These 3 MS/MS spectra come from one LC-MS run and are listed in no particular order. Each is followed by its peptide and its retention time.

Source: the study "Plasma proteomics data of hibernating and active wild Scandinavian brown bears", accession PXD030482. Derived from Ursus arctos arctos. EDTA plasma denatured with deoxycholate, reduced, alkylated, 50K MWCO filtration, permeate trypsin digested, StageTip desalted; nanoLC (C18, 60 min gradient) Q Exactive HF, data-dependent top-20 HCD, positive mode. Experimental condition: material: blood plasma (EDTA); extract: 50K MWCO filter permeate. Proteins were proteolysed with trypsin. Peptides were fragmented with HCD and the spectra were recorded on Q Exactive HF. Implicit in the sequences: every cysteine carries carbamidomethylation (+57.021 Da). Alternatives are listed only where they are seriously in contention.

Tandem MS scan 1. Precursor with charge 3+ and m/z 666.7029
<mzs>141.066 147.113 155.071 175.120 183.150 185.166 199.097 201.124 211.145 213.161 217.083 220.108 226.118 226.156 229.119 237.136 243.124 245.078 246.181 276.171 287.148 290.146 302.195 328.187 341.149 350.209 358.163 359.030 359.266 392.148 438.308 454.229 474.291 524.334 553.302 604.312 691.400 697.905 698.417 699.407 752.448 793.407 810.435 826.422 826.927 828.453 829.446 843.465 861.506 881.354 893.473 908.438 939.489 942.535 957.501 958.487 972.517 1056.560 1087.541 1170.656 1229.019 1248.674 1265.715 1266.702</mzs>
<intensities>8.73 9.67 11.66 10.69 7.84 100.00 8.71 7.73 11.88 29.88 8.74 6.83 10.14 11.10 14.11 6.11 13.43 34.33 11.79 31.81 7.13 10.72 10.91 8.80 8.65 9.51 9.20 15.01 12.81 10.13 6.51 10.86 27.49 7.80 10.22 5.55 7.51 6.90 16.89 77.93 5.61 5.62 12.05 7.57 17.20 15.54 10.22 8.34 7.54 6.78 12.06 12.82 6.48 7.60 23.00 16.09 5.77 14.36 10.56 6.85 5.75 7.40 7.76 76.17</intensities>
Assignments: y1 +K 147.113, y2 +V 246.181, y3 +L 359.266, y4 +N[+0.9840] 474.291, y6 +PQ 699.407, y6^2 350.209, y7 +E 828.453, y8 +E 957.501, y9 +V 1056.560, y11 +PL 1266.702, y12^2 +K 697.905, y15^2 +DEF 893.473, b2 +VL 213.161, b3 +D 328.187, b7 829.446, b8 +L 942.535, b10 +VE 1170.656, y7-H2O 810.435, y8-H2O 939.489, y11-H2O 1248.674, a2 185.166, internal PL-CO 183.150, internal LD-CO 201.124, internal PL 211.145, internal DE-CO 217.083, internal PQ 226.118, internal KP 226.156, internal LD 229.119, internal DE 245.078, internal FK 276.171, internal PQN[+0.9840] 341.149, internal LDE 358.163, internal DEF 392.148, internal KPLV 438.308, internal PQN[+0.9840]L 454.229, internal PQN[+0.9840]LV 553.302
Sequence: VLDEFKPLVEEPQN[+0.9840]LVK
Match confidence: 0.98
Could also be: none
tR = 33.7 min

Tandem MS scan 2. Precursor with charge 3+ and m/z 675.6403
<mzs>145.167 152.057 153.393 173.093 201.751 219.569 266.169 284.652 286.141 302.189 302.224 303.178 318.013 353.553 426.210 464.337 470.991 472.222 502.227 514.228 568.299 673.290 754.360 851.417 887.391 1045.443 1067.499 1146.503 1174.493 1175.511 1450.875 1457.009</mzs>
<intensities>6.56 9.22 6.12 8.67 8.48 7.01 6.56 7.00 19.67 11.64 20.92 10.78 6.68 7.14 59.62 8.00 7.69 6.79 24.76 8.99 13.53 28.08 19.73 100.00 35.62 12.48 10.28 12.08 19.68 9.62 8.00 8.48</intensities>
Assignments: y3 +GAR 303.178, y5 +HQ 568.299, y5^2 284.652, y7 +GE 754.360, y8 +P 851.417, y8^2 426.210, y10 +SE 1067.499, b4 502.227, b6 +GN 673.290, b8 +VD 887.391, b10 +AS 1045.443, b11 +E 1174.493, b10-H2O^2 514.228, a11 1146.503, internal VDA 286.141
Sequence: TREN[+0.9840]GNVDASEPGEHQGAR
Match confidence: 0.95
Could also be: none
tR = 17.9 min

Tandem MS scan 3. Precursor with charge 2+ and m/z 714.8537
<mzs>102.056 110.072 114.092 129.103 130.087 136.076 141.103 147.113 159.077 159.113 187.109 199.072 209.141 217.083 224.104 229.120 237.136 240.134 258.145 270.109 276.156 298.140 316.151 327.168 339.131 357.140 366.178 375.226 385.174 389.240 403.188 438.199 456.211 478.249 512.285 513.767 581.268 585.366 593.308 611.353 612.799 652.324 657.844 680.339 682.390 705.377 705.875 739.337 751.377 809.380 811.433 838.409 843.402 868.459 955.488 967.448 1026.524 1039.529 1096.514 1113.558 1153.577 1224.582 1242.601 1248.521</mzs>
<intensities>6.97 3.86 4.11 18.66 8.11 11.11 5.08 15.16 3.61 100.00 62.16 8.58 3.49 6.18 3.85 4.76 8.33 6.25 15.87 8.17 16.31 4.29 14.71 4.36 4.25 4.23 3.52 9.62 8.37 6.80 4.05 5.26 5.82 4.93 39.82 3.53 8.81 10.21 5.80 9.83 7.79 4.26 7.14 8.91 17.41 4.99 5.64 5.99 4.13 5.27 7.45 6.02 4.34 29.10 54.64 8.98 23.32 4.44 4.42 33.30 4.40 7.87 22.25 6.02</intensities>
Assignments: y1 +K 147.113, y2 +E 276.156, y3 +V 375.226, y4 +H 512.285, y5 +V 611.353, y6 +A 682.390, y7 +E 811.433, y8 +G 868.459, y9 +S 955.488, y9^2 478.249, y10 +A 1026.524, y10^2 513.767, y11 +S 1113.558, y12 +E 1242.601, b2 +SV 187.109, b3 +E 316.151, b4 +S 403.188, y1-H2O 129.103, y1-NH3 130.087, y2-H2O 258.145, y12-H2O 1224.582, y12-H2O^2 612.799, b3-H2O 298.140, b4-H2O 385.174, b5-H2O 456.211, a2 159.113, internal SA 159.077, internal ES-H2O 199.072, internal VH-CO 209.141, internal ES 217.083, internal VE 229.120, internal VH 237.136, internal HVE 366.178, immonium E 102.056, immonium H 110.072
Sequence: SVESASGEAVHVEK
Match confidence: 0.99
Could also be: none
tR = 19.2 min